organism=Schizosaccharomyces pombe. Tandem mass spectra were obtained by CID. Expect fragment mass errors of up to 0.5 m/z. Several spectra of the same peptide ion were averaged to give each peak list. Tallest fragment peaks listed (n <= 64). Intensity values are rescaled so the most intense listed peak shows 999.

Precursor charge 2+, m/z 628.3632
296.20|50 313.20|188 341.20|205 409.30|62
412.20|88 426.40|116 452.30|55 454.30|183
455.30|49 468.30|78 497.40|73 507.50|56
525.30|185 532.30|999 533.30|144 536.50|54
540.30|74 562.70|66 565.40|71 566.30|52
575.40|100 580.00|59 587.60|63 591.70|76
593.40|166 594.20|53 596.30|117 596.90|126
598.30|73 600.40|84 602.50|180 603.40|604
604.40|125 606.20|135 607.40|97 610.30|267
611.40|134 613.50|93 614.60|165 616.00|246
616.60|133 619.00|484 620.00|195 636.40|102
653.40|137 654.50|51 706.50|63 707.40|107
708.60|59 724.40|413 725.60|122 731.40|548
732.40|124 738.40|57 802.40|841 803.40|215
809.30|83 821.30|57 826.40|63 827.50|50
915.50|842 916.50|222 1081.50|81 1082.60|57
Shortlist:
* LAGVIAQAPM[+15.9949]LR (99%)
Mods: oxidation on M10
Calculated monoisotopic mass: 1254.7118 Da
Bond coverage: 7 of 11
Source protein: Putative monoglyceride lipase (mgl1, O94305)
Location: 118-129
Protein's organism: Schizosaccharomyces pombe
Residues the ladder does not order: L1-A2, G3-V4, P9-L11
Fragment assignments:
| m/z | ion |
|---|---|
| 532.30 | y4 |
| 603.40 | y5 |
| 731.40 | y6 |
| 802.40 | y7 |
| 915.50 | y8 |
| 536.50 | y10²⁺ |
| 341.20 | b4 |
| 454.30 | b5 |
| 525.30 | b6 |
| 653.40 | b7 |
| 724.40 | b8 |
| 1081.50 | b11 |
| 636.40 | b7-NH3 |
| 706.50 | b8-H2O |
| 707.40 | b8-NH3 |
| 313.20 | a4 |
| 426.40 | a5 |
| 497.40 | a6 |
| 619.00 | parent-H2O²⁺ |
| 455.30 | b5+i |
| 533.30 | y4+i |
| 604.40 | y5+i |
| 654.50 | b7+i |
| 708.60 | b8-NH3+i |
| 725.60 | b8+i |
| 732.40 | y6+i |
| 803.40 | y7+i |
| 916.50 | y8+i |
| 1082.60 | b11+i |